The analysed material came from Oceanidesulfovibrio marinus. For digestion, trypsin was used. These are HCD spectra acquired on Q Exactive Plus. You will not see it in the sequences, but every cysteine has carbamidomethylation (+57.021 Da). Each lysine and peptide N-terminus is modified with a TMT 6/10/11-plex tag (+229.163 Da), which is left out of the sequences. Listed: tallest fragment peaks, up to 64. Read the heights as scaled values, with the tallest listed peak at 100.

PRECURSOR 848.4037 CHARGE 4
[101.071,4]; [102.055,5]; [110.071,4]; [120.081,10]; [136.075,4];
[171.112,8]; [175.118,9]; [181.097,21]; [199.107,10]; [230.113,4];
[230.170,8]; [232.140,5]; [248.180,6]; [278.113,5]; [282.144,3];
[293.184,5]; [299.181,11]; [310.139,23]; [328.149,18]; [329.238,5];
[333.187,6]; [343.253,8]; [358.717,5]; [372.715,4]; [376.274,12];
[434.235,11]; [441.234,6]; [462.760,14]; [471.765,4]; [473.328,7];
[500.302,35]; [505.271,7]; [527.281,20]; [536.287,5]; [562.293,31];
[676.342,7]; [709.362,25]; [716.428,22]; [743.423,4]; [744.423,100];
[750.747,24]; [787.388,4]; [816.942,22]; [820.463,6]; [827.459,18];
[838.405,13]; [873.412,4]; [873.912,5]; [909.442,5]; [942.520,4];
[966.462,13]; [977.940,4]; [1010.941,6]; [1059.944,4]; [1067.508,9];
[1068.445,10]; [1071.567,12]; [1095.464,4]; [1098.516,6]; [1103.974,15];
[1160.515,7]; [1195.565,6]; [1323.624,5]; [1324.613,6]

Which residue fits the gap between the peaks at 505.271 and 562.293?
The gap is 57.022, which matches glycine (G), residue mass 57.021.

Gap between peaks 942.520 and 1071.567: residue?
The residue matching the gap of 129.047 is glutamate (E), residue mass 129.043.

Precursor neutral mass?
The expression (m/z − 1.00728) × 4 evaluates to 3389.586 Da.

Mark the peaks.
{"y1": 175.118, "y2": 232.140, "y3": 333.187, "y4": 434.235, "y5": 505.271, "y6": 562.293, "y7": 709.362, "y8": 838.405, "y9": 909.442, "y10": 966.462, "y11": 1067.508, "y12": 1195.565, "y13": 1323.624, "y15^2": 787.388, "y17^2": 873.412, "y19^2": 1010.941, "y20^2": 1068.445, "y21^2": 1103.974, "y22^2": 1160.515, "b1": 329.238, "b4": 500.302, "b6": 744.423, "b8": 942.520, "b9": 1071.567, "b17^2": 977.940, "b19^2": 1098.516, "y20-NH3^2": 1059.944, "y21-NH3^2": 1095.464, "a6": 716.428, "int PT-CO": 171.112, "int PT-H2O": 181.097, "int PT": 199.107, "int QT": 230.113, "int PTE-H2O": 310.139, "int PTE": 328.149, "int PTEL": 441.234, "Q immonium": 101.071, "E immonium": 102.055, "H immonium": 110.071, "F immonium": 120.081, "intact tag": 230.170, "y17^2 13C": 873.912}

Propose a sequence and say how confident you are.
VGGGPFPTELADCDGDHLQQTGAEFGATTGR
Est. probability: 99%

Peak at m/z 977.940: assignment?
mz=977.940; ion=b17^2; description=the first 17 residues (VGGGPFPTELADCDGDH), charge 2+

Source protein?
Adenylosuccinate synthetase (purA, A0ABX6NJT5), residues 275 to 305.

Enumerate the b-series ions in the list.
b1, b4, b6, b8, b9, b17 and b19.